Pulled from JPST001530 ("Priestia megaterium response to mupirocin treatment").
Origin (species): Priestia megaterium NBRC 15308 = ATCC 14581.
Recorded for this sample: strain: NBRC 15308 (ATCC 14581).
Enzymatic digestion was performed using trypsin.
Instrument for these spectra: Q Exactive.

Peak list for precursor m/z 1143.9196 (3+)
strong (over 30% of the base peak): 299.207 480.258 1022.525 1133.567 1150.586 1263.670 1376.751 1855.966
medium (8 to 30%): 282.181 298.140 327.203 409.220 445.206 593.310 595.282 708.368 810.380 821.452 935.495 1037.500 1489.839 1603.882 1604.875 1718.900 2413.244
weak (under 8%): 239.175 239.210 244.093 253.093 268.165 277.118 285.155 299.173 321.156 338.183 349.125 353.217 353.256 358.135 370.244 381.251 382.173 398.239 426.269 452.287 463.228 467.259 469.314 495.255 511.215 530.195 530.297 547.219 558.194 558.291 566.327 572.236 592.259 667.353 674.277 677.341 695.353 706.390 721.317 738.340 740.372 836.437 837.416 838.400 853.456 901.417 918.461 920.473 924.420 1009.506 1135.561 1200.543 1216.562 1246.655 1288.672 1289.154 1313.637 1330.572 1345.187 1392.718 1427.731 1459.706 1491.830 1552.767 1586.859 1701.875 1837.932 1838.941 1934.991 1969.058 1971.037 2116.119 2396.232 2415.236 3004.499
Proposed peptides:
1. VGGIVANNEYPAEFIHDNLLIQSNIIDAAYR	confident
Mods: none | Molecular formula: C154H237N41O48 | Theoretical neutral mass: 3428.7365 Da | Share of listed intensity explained: 80% | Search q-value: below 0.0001 | Taxon: Priestia megaterium | Precursor neutral mass: 3428.737 Da | Order not shown by the fragments: V1-I4, A6-E9, P11-E13, Y30-R31
Fragment assignments: {"480.258": "y4", "1263.670": "y11", "1150.586": "y10", "1376.751": "y12", "1855.966": "y16", "1022.525": "y9", "299.207": "a4", "1133.567": "y10-NH3", "1718.900": "y15", "327.203": "b4", "708.368": "y6", "595.282": "y5", "1604.875": "y14 isotope", "2413.244": "y21", "445.206": "PAEF internal", "935.495": "y8", "298.140": "PAE internal", "1603.882": "y14", "409.220": "y3", "1489.839": "y13", "821.452": "y7", "285.155": "VAN internal", "695.353": "PAEFIH internal", "321.156": "y2-NH3", "1969.058": "y17", "398.239": "IVAN internal", "2396.232": "y21-NH3", "558.291": "PAEFI internal", "2116.119": "y18", "338.183": "y2", "253.093": "HD internal", "358.135": "NNE internal", "1838.941": "y16-NH3", "1288.672": "y22++", "1586.859": "y14-NH3", "1701.875": "y15-NH3", "3004.499": "y26", "1246.655": "y11-NH3", "426.269": "b5", "277.118": "EF internal", "463.228": "y4-NH3", "244.093": "NE internal", "918.461": "y8-NH3", "837.416": "b9-NH3"}